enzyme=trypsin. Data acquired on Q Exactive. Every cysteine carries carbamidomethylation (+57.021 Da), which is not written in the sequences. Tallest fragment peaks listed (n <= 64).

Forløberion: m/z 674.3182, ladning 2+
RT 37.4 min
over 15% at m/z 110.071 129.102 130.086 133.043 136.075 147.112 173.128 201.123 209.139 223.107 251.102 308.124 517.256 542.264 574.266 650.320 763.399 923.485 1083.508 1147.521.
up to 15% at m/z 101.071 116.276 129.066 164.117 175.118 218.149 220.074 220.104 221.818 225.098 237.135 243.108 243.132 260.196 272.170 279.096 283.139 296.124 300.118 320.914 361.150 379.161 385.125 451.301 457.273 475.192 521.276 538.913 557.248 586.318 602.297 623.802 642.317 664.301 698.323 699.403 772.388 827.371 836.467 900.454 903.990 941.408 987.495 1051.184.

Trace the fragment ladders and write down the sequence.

The neutral mass of the precursor (m/z 674.3182, 2+) is 1346.622 Da.

y-ion series, C-terminus onward, starting at 19.018 (water plus a proton):
y1 147.112: +128.094 = K
y2 260.196: +113.084 = L/I
y4 521.276: +261.080 = a gap (could be C(+57.02) + T, or M(+15.99) + N, in either order)
y5 650.320: +129.044 = E
y6 763.399: +113.079 = L/I
y7 900.454: +137.055 = H
y8 987.495: +87.041 = S
y9 1147.521: +160.026 = C(+57.02)
Intact peptide (MH+) less the final y ion: 200.11 = a gap (could be L/I + S, or T + V, in either order)

b ladder, read from the N-terminal end, beginning with a proton (1.007):
b2 201.123: +200.116 = a gap (could be L/I + S, or T + V, in either order)
b3 361.150: +160.027 = C(+57.02)
b(n) 698.323: +337.173 = residues left unassigned
b(n) 827.371: +129.048 = E
b(n) 941.408: +114.037 = N
The gap from the last b ion to the whole peptide (MH+, less water) is 388.21, which corresponds to residues left unassigned

b 941.408 plus y 260.196 differs from the neutral mass plus two protons by 147.03 = M(+15.99)

Putting the steps together: [200.116 Da]CSHLENM[+15.9949]LK. This is not a full sequence. Any L could be I.

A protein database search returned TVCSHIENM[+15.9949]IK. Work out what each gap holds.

200.116 Da is TV, whose residues add up to 200.116.
Total: 1346.632 Da calculated, 1346.622 Da from the precursor.

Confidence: 0.90
Peak labels: 147.112 y1, 260.196 y2, 521.276 y4, 650.320 y5, 763.399 y6, 900.454 y7, 987.495 y8, 1147.521 y9, 574.266 y9++, 623.802 y10++, 201.123 b2, 361.150 b3, 698.323 b6, 827.371 b7, 941.408 b8, 129.102 y1-H2O, 130.086 y1-NH3, 457.273 y4-CH4SO, 586.318 y5-CH4SO, 699.403 y6-CH4SO, 542.264 y9-CH4SO++, 173.128 a2, 225.098 int SH, 243.132 int IE, 385.125 int CSH, 110.071 immonium H, 133.043 immonium C(cam)